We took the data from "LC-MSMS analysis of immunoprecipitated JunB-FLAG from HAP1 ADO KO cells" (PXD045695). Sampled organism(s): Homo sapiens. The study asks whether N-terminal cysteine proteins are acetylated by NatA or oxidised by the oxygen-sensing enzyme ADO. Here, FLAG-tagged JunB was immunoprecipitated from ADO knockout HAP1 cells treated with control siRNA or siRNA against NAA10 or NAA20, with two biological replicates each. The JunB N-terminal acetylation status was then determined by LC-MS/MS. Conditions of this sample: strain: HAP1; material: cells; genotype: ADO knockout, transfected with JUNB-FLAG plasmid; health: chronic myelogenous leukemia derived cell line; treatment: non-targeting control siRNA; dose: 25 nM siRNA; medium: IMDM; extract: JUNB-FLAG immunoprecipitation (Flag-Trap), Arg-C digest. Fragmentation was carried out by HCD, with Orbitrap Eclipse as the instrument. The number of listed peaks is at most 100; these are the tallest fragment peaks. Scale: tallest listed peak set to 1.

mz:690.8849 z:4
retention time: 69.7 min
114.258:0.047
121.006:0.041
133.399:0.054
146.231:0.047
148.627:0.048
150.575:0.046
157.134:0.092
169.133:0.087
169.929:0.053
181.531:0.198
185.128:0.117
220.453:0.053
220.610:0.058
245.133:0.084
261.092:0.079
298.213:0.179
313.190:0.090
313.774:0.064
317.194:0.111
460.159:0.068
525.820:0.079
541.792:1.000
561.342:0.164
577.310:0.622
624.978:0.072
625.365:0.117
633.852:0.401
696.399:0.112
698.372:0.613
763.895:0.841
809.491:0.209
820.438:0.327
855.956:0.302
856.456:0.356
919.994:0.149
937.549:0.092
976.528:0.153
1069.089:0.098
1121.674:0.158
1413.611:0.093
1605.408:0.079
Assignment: ALLAGQAALLQALMELAPASAPARDAAR (99%)
Modified residues: none
Chemical formula: C120H206N36O36S
Precursor error: -0.4 ppm
Intensity explained: 78%
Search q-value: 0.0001
Protein: Protein HGH1 homolog (HGH1, Q9BTY7)
Position in protein: 56-83
Protein's organism: Homo sapiens
Observed mass: 2759.510 Da
Interpreted peaks: y3 (317.194); y11^2+ (541.792); y12^2+ (577.310); y13^2+ (633.852); y14^2+ (698.372); y15^2+ (763.895); y16^2+ (820.438); y17^2+ (855.956); y18^2+ (919.994); y19^2+ (976.528); b2 (185.128); b3 (298.213); b7 (625.365); b9 (809.491); b12 (1121.674); a2 (157.134); int. LM (245.133); int. ME (261.092); int. LQA (313.190); y17^2+ isotope (856.456)